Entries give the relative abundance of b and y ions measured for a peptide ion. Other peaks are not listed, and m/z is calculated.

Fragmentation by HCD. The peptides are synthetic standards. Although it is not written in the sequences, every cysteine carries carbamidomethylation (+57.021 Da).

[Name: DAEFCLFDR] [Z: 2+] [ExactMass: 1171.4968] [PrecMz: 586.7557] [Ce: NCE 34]
175.12: 75% y1+
187.07: 66% b2+
290.15: 17% y2+
316.11: 33% b3+
355.67: 4% y5++
429.20: 3% y6++
437.21: 39% y3+
550.30: 49% y4+
710.33: 87% y5+
857.40: 100% y6+
986.44: 34% y7+

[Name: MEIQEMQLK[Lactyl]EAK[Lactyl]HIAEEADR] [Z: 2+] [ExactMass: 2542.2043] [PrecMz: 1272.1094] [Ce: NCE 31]
175.12: 72% y1+
261.09: 38% b2+
290.15: 5% y2+
361.18: 33% y3+
374.17: 24% b3+
490.23: 45% y4+
502.23: 28% b4+
619.27: 35% y5+
631.28: 38% b5+
690.31: 47% y6+
762.32: 27% b6+
803.39: 36% y7+
890.37: 15% b7+
891.46: 5% y14++
927.46: 1% b14++
940.45: 100% y8+
956.98: 20% y15++
1003.46: 14% b8+
1021.50: 23% y16++
1027.50: 3% b16++
1085.53: 43% y17++
1140.56: 24% y9+
1142.07: 56% y18++
1203.57: 17% b9+
1206.59: 18% y19++
1211.60: 53% y10+
1332.62: 3% b10+
1340.64: 39% y11+
1403.65: 1% b11+
1540.76: 52% y12+
1603.77: 2% b12+
1653.84: 31% y13+
1740.83: 1% b13+
1781.90: 8% y14+
1853.91: 15% b14+
1912.94: 20% y15+
1924.95: 2% b15+

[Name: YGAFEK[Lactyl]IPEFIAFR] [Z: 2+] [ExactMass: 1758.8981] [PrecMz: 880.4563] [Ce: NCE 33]
175.12: 64% y1+
221.09: 15% b2+
292.13: 17% b3+
322.19: 6% y2+
653.38: 11% y5+
768.36: 5% b6+
879.47: 100% y7+
992.56: 30% y8+
1192.67: 20% y9+
1321.72: 19% y10+
1585.79: 7% b13+

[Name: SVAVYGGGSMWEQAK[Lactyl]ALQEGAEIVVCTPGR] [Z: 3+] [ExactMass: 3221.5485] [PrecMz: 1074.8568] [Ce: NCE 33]
175.12: 100% y1+
187.11: 20% b2+
258.14: 42% b3+
329.19: 23% y3+
357.21: 17% b4+
430.24: 15% y4+
634.32: 39% b7+
968.47: 14% b18++
1158.59: 17% y11+

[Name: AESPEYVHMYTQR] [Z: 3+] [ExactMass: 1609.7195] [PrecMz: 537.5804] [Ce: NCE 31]
175.12: 28% y1+
201.09: 100% b2+
288.12: 13% b3+
303.18: 5% y2+
349.67: 3% y5++
385.17: 1% b4+
404.23: 20% y3+
467.73: 8% y7++
514.21: 1% b5+
549.26: 34% y8++
567.29: 36% y4+
604.26: 1% b10++
613.78: 22% y9++
662.31: 41% y10++
698.33: 37% y5+
705.83: 60% y11++
835.39: 60% y6+
934.46: 24% y7+
1097.52: 12% y8+
1226.56: 3% y9+

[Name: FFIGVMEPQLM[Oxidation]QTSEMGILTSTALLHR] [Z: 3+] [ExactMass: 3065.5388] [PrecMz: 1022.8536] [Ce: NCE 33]
175.12: 66% y1+
295.14: 100% b2+
312.18: 44% y2+
408.23: 13% b3+
425.26: 33% y3+
465.25: 24% b4+
538.35: 18% y4+
609.38: 22% y5+
710.43: 23% y6+
797.46: 52% y7+
898.51: 84% y8+
1011.59: 94% y9+
1073.55: 10% y19++
1122.08: 25% y20++
1124.68: 18% y10+
1181.70: 90% y11+
1312.74: 42% y12+
1441.78: 21% y13+
1528.82: 43% y14+
1629.86: 21% y15+
1757.92: 19% y16+

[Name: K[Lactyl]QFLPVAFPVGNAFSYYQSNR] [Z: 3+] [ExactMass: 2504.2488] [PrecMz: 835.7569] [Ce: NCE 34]
175.12: 100% y1+
289.16: 14% y2+
329.18: 79% b2+
376.19: 36% y3+
476.25: 38% b3+
504.25: 28% y4+
589.33: 29% b4+
667.32: 20% y5+
830.38: 48% y6+
856.49: 34% b7+
917.41: 89% y7+
1003.56: 40% b8+
1064.48: 82% y8+
1135.52: 26% y9+
1249.56: 25% y10+
1306.58: 71% y11+
1405.65: 25% y12+
1502.70: 56% y13+